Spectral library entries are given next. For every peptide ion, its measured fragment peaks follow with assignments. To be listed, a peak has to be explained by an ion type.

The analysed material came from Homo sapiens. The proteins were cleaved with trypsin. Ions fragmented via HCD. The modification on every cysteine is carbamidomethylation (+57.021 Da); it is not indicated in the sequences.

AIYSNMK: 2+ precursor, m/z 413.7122
642.291 [100] "y(5)"
157.133 [99] "a(2)"
479.227 [27] "y(4)"
136.076 [22] "Y immonium"
147.113 [18] "y(1)"
365.145 [17] "internal-YSN"
129.102 [16] "y(1)-H2O"
185.129 [14] "b(2)"
392.196 [13] "y(3)"
278.154 [10] "y(2)"
130.086 [8] "y(1)-NH3"
755.377 [8] "y(6)"
347.138 [6] "internal-YSN-H2O"
375.171 [5] "y(3)-NH3"
624.279 [5] "y(5)-H2O"
202.083 [3] "internal-SN"
251.103 [3] "internal-YS"
Confidence: 99%

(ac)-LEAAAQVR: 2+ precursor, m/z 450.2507
615.357 [100] "y(6)"
128.107 [87] "a(1)"
744.400 [53] "y(7)"
544.320 [31] "y(5)"
257.149 [30] "a(2)"
285.145 [25] "b(2)"
473.283 [19] "y(4)"
175.119 [11] "y(1)"
356.182 [8] "b(3)"
726.391 [7] "y(7)-H2O"
402.246 [6] "y(3)"
102.055 [5] "E immonium"
267.135 [3] "b(2)-H2O"
441.247 [3] "parent-H2O(2+)"
274.187 [3] "y(2)"
598.325 [2] "y(6)-NH3"
101.071 [2] "Q immonium"
143.081 [2] "internal-AA"
342.178 [2] "internal-AAAQ"
385.216 [2] "y(3)-NH3"
456.261 [2] "y(4)-NH3"
112.087 [2] "R-NH3 immonium"
158.092 [1] "y(1)-NH3"
Confidence: 99%